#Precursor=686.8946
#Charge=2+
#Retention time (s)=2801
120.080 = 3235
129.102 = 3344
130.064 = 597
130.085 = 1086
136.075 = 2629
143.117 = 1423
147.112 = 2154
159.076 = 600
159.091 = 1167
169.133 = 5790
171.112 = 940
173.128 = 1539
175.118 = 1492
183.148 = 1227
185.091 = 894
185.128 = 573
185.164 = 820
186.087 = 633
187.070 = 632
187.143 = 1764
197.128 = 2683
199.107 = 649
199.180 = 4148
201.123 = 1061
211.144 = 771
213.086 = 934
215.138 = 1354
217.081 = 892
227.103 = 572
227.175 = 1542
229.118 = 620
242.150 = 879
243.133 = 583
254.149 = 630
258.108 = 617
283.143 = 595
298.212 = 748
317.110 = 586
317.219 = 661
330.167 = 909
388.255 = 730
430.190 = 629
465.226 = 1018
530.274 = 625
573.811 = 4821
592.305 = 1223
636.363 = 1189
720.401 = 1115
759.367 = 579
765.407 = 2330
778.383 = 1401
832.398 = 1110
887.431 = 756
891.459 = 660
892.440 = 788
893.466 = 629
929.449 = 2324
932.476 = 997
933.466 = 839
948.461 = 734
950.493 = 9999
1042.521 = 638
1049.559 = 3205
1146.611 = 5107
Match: IIPVGQETFAGLK (firm)
Modifications: none
Chemical formula: C64H105N15O18
Error: -1.1 ppm
Bonds covered: 9 of 12
Precursor neutral mass: 1371.775 Da
Labelled peaks: 147.112 -> y1; 317.219 -> y3; 388.255 -> y4; 636.363 -> y6; 765.407 -> y7; 893.466 -> y8; 950.493 -> y9; 1049.559 -> y10; 1146.611 -> y11; 573.811 -> y11++; 227.175 -> b2; 129.102 -> y1-H2O; 130.085 -> y1-NH3; 932.476 -> y9-H2O; 933.466 -> y9-NH3; 720.401 -> b7-NH3; 199.180 -> a2; 143.117 -> internal-GL-CO; 169.133 -> internal-PV-CO; 171.112 -> internal-GL; 183.148 -> internal-IP-CO; 186.087 -> internal-GQ; 197.128 -> internal-PV; 211.144 -> internal-IP; 242.150 -> internal-AGL; 254.149 -> internal-PVG; 258.108 -> internal-QE; 120.080 -> Imm-F

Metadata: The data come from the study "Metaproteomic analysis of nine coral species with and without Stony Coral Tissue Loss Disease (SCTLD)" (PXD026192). Proteins were proteolysed with trypsin. Instrument used: Orbitrap Fusion Lumos.